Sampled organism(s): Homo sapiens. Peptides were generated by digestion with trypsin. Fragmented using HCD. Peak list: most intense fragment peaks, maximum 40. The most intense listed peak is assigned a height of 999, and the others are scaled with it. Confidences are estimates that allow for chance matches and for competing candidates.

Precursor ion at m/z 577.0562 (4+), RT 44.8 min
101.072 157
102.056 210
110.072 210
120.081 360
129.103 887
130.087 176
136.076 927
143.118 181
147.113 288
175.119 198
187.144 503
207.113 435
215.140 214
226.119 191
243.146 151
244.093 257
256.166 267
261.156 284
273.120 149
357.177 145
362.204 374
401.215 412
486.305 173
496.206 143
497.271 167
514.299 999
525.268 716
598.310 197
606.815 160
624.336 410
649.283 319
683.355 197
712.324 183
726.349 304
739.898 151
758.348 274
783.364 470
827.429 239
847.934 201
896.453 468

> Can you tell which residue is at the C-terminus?
K = lysine.

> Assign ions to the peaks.
147.113 y1 +K, 261.156 y2 +N, 362.204 y3 +T, 525.268 y4 +Y, 624.336 y5 +V, 683.355 y11++, 739.898 y12++ +L, 847.934 y14++ +SE, 896.453 y15++ +P, 243.146 b2 +KN, 401.215 b4 +SA, 514.299 b5 +I, 827.429 b8 +PSE, 129.103 y1-H2O, 130.087 y1-NH3, 226.119 b2-NH3, 497.271 b5-NH3, 486.305 a5, 244.093 int NE, 273.120 int NSA, 357.177 int ELN, 101.072 immonium Q, 102.056 immonium E, 136.076 immonium Y

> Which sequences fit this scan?
KNSAIPSELNEKQELVYTNK, secure

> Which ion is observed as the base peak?
m/z 514.299 represents b5, namely the first 5 residues (KNSAI), charge 1+.